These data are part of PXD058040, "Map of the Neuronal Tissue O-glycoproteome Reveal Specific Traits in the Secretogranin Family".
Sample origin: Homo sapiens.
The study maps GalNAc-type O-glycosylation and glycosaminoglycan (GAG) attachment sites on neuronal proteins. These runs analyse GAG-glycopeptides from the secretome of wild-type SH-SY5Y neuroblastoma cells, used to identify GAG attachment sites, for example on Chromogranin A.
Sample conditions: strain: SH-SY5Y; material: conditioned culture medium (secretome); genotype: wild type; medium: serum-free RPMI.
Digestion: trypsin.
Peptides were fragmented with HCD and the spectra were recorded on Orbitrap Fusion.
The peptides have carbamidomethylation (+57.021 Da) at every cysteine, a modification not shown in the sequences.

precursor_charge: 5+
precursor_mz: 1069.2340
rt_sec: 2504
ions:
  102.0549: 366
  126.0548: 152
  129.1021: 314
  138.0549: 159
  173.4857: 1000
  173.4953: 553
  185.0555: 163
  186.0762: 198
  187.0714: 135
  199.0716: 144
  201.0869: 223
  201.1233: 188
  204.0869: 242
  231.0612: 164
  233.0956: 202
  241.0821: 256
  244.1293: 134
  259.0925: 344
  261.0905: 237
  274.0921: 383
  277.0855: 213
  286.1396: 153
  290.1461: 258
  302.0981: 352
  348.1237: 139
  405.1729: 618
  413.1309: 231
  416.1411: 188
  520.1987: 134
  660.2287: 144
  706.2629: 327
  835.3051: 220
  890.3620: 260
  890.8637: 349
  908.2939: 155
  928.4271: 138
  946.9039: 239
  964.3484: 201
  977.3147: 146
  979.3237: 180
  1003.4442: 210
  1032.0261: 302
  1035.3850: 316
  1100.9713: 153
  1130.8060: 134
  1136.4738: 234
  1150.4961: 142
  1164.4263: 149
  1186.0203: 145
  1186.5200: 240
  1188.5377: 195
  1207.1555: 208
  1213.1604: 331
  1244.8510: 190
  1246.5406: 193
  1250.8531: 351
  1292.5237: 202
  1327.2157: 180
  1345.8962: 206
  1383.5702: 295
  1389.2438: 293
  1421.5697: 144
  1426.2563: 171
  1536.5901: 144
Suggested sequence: no peptide assigned
Neutral mass: 5341.134 Da